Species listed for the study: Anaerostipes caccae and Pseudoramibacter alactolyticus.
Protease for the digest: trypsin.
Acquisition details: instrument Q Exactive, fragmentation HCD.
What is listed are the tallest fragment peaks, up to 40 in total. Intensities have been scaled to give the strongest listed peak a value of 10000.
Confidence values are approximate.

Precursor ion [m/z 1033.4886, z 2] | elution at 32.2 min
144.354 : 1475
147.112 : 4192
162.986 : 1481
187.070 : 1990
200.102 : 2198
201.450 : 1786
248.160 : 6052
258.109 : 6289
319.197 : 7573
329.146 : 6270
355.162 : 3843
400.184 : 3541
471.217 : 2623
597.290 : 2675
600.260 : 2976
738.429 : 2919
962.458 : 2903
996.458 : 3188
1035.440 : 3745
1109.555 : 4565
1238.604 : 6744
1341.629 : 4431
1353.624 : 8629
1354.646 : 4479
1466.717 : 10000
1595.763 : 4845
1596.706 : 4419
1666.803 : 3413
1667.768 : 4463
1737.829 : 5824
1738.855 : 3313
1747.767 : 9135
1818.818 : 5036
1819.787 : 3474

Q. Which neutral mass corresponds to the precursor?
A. From (m/z − 1.00728) × 2 we get 2064.963 Da.

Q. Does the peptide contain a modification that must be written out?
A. None to report.

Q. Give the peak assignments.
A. y12 at 1466.717, b16 at 1747.767, y11 at 1353.624, y3 at 319.197, y10 at 1238.604, internal-AGE at 258.109, b4 at 329.146, y2 at 248.160, y15 at 1737.829, b17 at 1818.818, y13 at 1595.763, y9 at 1109.555, b13 at 1341.629, y1 at 147.112, b5 at 400.184, y14 at 1666.803, y8 at 996.458, b7 at 600.260, y17++ at 962.458, y5 at 597.290, b6 at 471.217, b3 at 200.102, internal-GE at 187.070

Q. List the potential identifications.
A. AAGEAAEIDEIRDQYDATK (99%)

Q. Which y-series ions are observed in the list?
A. y1, y2, y3, y5, y8, y9, y10, y11, y12, y13, y14, y15 and y17.